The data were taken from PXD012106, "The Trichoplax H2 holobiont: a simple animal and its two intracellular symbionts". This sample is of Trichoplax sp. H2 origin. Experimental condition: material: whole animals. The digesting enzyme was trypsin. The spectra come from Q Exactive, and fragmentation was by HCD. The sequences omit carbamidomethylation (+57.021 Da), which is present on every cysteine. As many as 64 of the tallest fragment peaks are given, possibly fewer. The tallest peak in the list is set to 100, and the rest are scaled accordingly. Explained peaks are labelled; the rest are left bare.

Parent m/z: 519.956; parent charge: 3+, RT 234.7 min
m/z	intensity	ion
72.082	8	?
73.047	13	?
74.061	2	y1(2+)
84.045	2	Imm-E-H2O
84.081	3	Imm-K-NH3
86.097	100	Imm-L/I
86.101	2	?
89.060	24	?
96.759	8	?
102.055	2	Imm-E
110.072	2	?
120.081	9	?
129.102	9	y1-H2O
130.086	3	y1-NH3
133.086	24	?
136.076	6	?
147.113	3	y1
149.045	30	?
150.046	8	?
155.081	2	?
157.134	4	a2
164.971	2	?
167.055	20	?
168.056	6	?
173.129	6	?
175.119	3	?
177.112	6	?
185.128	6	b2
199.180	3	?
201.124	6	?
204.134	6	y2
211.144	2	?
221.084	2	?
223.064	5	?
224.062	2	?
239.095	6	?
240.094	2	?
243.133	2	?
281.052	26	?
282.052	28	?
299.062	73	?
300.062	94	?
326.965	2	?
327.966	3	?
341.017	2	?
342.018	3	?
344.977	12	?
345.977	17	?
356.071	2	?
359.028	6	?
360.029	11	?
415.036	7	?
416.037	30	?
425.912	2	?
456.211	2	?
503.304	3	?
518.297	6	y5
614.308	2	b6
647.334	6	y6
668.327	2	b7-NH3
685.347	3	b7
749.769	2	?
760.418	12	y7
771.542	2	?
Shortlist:
1) IALSDNAIIENSLGK | 99%
Modifications: none; From protein: Large ribosomal subunit protein uL30 (TRIADDRAFT_36785, B3SD15); Neutral mass: 1556.846 Da; Order not shown by the fragments: I1-A2, L3-N6, N11-L13